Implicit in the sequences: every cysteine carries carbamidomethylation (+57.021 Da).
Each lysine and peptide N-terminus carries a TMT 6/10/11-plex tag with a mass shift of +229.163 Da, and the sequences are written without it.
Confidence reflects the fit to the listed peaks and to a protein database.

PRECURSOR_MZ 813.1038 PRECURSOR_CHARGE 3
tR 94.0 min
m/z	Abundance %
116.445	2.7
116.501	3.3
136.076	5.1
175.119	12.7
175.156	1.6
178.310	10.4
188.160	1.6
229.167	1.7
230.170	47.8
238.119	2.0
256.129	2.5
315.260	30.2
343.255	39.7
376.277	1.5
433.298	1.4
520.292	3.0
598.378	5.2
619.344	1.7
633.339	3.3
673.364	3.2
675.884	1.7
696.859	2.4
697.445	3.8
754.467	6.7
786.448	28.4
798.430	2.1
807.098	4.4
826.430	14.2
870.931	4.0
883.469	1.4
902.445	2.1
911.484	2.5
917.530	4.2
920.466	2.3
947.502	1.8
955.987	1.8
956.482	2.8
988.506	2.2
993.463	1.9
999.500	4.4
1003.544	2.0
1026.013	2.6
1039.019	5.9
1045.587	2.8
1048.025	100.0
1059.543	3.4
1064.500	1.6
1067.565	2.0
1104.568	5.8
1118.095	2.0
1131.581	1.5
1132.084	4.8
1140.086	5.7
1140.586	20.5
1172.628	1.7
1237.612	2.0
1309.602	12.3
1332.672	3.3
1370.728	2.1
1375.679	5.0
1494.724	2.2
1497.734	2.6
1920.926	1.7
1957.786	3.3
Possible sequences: no reliable match
Observed mass: 2436.290 Da

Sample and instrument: The sample was taken from Arabidopsis thaliana. The study asks how the phytochromobilin synthase gene HY2 takes part in the salt stress response of Arabidopsis. Seedlings of wild type (Col-4) and the hy2 mutant were treated with 200 mM NaCl or water (mock) for 5 h. Proteins were compared by TMT6-labelled quantitative proteomics with peptide pre-fractionation. Sample details: strain: Col-4; material: seedlings; genotype: wild type; medium: half-strength Murashige and Skoog, 1% sucrose, agar; fraction: 5. The peptides come from proteins digested with trypsin. Instrument and fragmentation method: Orbitrap Fusion Lumos, HCD.